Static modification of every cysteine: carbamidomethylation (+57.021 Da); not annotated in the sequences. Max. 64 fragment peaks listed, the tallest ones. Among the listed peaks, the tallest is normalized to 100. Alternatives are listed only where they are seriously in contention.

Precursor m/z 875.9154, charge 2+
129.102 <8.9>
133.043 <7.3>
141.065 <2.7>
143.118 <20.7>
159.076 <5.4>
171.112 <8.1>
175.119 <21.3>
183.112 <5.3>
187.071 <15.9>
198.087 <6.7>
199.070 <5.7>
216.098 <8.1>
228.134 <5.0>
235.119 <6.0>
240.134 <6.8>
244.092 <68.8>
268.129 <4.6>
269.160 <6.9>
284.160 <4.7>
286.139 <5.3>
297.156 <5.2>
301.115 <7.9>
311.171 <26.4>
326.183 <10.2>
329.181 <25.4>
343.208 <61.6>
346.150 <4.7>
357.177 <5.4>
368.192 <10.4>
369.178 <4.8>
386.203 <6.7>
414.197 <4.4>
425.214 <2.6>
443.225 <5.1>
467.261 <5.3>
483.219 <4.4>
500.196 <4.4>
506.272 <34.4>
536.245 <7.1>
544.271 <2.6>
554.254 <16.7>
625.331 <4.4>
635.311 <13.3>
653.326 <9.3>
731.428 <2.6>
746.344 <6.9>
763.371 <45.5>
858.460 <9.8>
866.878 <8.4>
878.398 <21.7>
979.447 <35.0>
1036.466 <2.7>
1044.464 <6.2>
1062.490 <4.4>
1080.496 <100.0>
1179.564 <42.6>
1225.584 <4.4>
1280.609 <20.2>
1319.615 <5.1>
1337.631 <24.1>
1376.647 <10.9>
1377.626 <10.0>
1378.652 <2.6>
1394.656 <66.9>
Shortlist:
1. ADGLGGTVTTDQEYPAR (confident)
Mods: none
Theoretical neutral mass: 1749.8170 Da
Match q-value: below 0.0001
Order not shown by the fragments: A1-D2, P15-A16
What each peak is: 143.118 internal GL-CO, 159.076 a2, 171.112 internal GL, 175.119 y1, 187.071 b2, 216.098 a3, 228.134 internal GLG, 244.092 b3, 286.139 internal DGL, 326.183 y3-NH3, 329.181 a4, 343.208 y3, 357.177 b4, 386.203 a5, 414.197 b5, 506.272 y4, 554.254 b7-H2O, 635.311 y5, 653.326 b8-H2O, 746.344 y6-NH3, 763.371 y6, 878.398 y7, 979.447 y8, 1062.490 y9-H2O, 1080.496 y9, 1179.564 y10, 1280.609 y11, 1319.615 y12-H2O, 1337.631 y12, 1376.647 y13-H2O, 1377.626 y13-NH3, 1394.656 y13

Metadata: Taxonomy: Phaeodactylum tricornutum. Conditions of this sample: material: cells. Enzymatic digestion was performed using trypsin. Data were collected on Q Exactive Plus.